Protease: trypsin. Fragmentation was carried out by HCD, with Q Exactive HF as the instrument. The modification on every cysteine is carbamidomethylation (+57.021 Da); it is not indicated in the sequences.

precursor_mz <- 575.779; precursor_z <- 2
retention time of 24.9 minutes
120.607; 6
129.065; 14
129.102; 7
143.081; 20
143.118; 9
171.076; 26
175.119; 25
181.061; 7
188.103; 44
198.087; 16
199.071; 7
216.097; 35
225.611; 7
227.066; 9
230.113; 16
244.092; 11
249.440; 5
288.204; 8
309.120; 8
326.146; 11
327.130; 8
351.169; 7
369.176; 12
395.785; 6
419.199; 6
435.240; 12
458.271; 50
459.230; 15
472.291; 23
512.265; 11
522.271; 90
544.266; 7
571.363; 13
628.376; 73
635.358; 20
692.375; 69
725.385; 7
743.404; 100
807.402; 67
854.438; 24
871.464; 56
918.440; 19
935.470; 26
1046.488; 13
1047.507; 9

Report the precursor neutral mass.
By the relation M = (m/z − 1.00728) × 2, M is 1149.543 Da.

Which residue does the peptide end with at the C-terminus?
R (arginine).

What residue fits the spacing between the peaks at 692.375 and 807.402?
The residue mass of aspartate (D) is 115.027, which matches the gap of 115.027.

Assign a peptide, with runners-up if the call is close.
NTQDGM[+15.9949]SLIR
Conf.: confident

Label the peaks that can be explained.
y(1)+ = 175.12; y(2)+ = 288.20; y(5)+ = 635.36; y(6)+ = 692.38; y(7)+ = 807.40; y(8)+ = 935.47; b(2)+ = 216.10; y(6)-CH4SO+ = 628.38; y(7)-CH4SO+ = 743.40; y(8)-CH4SO+ = 871.46; y(8)-NH3+ = 918.44; y(8)-H2O++ = 459.23; b(2)-H2O+ = 198.09; b(2)-NH3+ = 199.07; b(3)-H2O+ = 326.15; b(3)-NH3+ = 327.13; a(2)+ = 188.10

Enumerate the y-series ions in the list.
y1, y2, y5, y6, y7 and y8.

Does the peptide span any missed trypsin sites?
None were missed.